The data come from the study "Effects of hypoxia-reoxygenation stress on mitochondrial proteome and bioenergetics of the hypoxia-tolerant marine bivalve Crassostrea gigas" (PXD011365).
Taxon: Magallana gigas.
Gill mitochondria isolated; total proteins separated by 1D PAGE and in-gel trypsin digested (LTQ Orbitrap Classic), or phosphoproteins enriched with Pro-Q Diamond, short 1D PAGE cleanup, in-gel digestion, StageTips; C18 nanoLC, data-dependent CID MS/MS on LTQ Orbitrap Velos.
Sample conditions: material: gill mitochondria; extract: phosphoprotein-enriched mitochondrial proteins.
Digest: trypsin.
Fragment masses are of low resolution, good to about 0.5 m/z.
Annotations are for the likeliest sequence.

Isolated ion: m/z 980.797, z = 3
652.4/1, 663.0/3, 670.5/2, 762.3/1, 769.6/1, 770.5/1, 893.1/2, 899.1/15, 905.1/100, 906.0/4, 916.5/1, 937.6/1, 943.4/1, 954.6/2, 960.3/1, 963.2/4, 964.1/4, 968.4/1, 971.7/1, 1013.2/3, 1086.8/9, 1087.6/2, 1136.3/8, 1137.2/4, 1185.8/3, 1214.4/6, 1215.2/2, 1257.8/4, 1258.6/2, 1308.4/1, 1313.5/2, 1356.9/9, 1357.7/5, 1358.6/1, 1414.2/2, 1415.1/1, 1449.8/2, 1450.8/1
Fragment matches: 663.0 (y12++); 899.1 (y16++); 1013.2 (y18++); 1086.8 (y19++); 1136.3 (y20++); 1185.8 (y21++); 1214.4 (y22++); 1257.8 (y23++); 1356.9 (y25++); 905.1 (y25+++)
Best match: IDPTSGVVFVENC[+57.0215]PTPGAGSC[+57.0215]IDYEKK
Confidence: high
Alternatives: none
Modified residues: carbamidomethylation on C13 and carbamidomethylation on C21
Intensity explained: 75%
Observed mass: 2939.369 Da
Order taken from the database: I1-D2, P3-T4, V10-E11, N12-T15, P16-K27